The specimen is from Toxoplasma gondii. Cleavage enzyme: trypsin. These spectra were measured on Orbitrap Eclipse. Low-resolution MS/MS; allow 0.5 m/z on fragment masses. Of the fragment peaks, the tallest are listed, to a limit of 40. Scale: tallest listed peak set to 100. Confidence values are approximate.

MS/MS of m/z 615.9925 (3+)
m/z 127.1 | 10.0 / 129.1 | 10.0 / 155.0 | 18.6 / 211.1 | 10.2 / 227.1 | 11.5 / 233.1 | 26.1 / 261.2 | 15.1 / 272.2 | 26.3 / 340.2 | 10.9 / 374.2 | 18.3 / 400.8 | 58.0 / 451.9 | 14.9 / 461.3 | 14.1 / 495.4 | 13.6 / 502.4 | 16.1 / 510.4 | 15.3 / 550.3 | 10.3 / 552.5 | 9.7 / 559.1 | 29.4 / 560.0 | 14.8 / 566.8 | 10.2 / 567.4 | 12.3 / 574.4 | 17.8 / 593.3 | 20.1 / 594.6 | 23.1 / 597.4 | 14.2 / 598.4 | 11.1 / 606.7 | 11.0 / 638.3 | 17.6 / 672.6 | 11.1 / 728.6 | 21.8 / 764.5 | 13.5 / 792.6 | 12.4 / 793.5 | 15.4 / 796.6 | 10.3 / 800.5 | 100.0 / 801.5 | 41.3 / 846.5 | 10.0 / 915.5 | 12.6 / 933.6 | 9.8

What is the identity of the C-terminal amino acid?
It is lysine (K).

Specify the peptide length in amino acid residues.
The peptide is 16 residues long.

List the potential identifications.
M[Oxidation]LIQTQDSIPEIKEGK (prob. 0.99)

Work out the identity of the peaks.
461.3 [y(4)]; 574.4 [y(5)]; 800.5 [y(7)]; 400.8 [y(7)^2+]; 793.5 [y(14)^2+]; 261.2 [b(2)]; 374.2 [b(3)]; 502.4 [b(4)]; 846.5 [b(7)]; 933.6 [b(8)]; 915.5 [b(8)-H2O]; 233.1 [a(2)]; 801.5 [y(7) 13C]